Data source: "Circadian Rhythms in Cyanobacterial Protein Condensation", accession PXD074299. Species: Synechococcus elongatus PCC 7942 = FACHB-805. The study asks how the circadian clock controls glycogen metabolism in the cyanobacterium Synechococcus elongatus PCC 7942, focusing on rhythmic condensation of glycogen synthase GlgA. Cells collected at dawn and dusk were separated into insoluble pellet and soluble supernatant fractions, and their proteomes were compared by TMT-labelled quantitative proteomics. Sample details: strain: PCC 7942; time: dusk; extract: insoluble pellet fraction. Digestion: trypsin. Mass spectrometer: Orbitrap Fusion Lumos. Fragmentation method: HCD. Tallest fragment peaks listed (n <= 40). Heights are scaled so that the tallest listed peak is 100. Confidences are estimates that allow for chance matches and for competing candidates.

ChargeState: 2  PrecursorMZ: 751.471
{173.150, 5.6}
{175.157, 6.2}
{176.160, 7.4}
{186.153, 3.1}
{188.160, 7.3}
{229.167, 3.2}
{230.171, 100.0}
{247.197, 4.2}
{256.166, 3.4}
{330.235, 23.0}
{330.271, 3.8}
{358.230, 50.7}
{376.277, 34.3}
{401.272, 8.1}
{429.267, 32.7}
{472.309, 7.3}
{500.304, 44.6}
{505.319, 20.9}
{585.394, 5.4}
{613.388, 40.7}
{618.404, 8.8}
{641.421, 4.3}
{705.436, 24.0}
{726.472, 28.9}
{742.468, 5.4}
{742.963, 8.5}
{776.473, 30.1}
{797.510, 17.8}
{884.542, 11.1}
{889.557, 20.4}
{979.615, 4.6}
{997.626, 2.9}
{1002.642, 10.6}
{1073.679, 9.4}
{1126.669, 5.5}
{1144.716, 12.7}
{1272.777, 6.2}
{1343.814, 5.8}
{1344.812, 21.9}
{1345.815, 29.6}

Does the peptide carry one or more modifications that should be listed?
Yes; a TMT 6/10/11-plex tag on the N-terminus and a TMT 6/10/11-plex tag on K10.

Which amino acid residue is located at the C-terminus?
K = lysine.

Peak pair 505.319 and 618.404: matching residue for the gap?
The difference is 113.085, which corresponds to leucine or isoleucine (L/I), residue mass 113.084.

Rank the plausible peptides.
#1 (tmt)-QAALLASIEK(tmt), near certain

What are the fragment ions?
376.277 (y1); 505.319 (y2); 618.404 (y3); 705.436 (y4); 776.473 (y5); 889.557 (y6); 1002.642 (y7); 1073.679 (y8); 1144.716 (y9); 358.230 (b1); 429.267 (b2); 500.304 (b3); 613.388 (b4); 726.472 (b5); 797.510 (b6); 884.542 (b7); 997.626 (b8); 1126.669 (b9); 979.615 (b8-H2O); 330.235 (a1); 401.272 (a2); 472.309 (a3); 585.394 (a4); 742.468 (p-H2O 2+); 742.963 (p-NH3 2+); 256.166 (int(AAL)); 230.171 (intact tag)

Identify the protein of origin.
DUF3086 domain-containing protein (Synpcc7942_0380, Q31RA7), residues 79 to 88.

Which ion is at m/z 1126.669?
It is b9 at m/z 1126.669: the first 9 residues (QAALLASIE), charge 1+.

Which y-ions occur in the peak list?
y1, y2, y3, y4, y5, y6, y7, y8 and y9.